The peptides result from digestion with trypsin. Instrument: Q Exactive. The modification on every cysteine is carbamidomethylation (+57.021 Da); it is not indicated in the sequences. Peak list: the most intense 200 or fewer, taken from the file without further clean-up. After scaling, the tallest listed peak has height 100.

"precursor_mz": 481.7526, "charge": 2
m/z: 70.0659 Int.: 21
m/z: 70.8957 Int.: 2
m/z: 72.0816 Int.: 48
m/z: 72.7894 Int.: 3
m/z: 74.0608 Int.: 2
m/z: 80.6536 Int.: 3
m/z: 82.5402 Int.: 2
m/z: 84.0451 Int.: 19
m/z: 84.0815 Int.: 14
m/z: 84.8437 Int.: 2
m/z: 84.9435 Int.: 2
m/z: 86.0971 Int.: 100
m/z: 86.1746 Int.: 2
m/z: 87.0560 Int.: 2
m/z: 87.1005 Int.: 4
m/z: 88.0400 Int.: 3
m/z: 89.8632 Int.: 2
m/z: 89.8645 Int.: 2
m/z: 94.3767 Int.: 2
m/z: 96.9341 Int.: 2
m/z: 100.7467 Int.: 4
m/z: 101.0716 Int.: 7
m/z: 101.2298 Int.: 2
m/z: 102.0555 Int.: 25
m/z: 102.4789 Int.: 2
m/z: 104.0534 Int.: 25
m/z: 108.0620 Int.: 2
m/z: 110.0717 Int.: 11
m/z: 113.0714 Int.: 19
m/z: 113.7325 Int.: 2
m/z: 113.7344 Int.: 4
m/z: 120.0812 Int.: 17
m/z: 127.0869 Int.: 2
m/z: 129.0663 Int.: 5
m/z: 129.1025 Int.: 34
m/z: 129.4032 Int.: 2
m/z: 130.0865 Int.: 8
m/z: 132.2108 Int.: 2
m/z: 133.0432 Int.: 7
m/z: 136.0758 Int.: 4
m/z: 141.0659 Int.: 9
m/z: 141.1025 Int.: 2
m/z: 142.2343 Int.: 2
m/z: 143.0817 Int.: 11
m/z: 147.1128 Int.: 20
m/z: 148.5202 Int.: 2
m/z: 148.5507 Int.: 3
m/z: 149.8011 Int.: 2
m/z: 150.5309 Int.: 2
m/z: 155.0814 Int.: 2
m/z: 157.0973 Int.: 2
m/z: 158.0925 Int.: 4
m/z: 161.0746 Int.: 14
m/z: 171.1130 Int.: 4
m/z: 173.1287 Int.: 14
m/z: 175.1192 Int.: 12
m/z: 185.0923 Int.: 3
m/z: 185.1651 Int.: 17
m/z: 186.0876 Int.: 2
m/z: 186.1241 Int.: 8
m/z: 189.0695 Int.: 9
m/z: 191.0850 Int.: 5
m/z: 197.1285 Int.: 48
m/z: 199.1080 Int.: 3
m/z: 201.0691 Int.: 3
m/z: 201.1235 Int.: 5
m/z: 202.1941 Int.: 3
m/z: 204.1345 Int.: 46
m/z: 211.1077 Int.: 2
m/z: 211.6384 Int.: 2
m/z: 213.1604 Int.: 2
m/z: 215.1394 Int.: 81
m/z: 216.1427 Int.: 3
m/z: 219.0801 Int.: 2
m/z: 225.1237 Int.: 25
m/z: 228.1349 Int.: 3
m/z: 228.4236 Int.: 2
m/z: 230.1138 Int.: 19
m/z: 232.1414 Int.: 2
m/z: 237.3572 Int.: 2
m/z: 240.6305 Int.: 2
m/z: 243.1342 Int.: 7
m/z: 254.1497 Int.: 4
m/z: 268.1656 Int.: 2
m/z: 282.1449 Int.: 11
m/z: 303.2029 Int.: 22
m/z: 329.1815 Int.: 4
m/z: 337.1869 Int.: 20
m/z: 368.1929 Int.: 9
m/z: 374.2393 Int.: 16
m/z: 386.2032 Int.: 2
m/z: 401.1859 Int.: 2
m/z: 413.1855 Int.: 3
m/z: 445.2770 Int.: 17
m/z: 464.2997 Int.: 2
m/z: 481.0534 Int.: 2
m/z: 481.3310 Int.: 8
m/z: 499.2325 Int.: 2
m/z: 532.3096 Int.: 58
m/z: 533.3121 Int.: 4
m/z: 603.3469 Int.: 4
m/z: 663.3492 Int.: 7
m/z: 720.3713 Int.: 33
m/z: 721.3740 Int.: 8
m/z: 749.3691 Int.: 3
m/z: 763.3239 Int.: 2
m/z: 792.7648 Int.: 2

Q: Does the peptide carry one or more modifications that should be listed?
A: No modifications to list.

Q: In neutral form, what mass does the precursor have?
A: 961.491 Da, i.e. (m/z − 1.00728) × 2.

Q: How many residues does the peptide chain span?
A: Residue count: 10.

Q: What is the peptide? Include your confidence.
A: ELGMSAAVGK
Confidence: 99%

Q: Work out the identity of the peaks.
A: 72.08 -> Imm-V, 84.05 -> Imm-E-H2O, 84.08 -> Imm-K-NH3, 86.10 -> Imm-L/I, 87.10 -> Imm-L/I iso1, 102.06 -> a1, 104.05 -> Imm-M, 129.10 -> y1-H2O, 130.09 -> y1-NH3, 143.08 -> internal AA, 147.11 -> y1, 157.10 -> internal VG, 161.07 -> internal GM-CO, 171.11 -> internal LG, 186.12 -> y2-H2O, 189.07 -> internal GM, 191.09 -> internal MS-CO, 201.07 -> internal MS-H2O, 204.13 -> y2, 215.14 -> a2, 216.14 -> a2 iso1, 219.08 -> internal MS, 225.12 -> b2-H2O, 228.13 -> internal AVG, 230.11 -> internal SAA, 243.13 -> b2, 282.14 -> b3-H2O, 303.20 -> y3, 329.18 -> internal SAAV, 374.24 -> y4, 413.19 -> b4-H2O, 445.28 -> y5, 532.31 -> y6, 533.31 -> y6 iso1, 663.35 -> y7, 720.37 -> y8, 721.37 -> y8 iso1

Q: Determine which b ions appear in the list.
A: b2.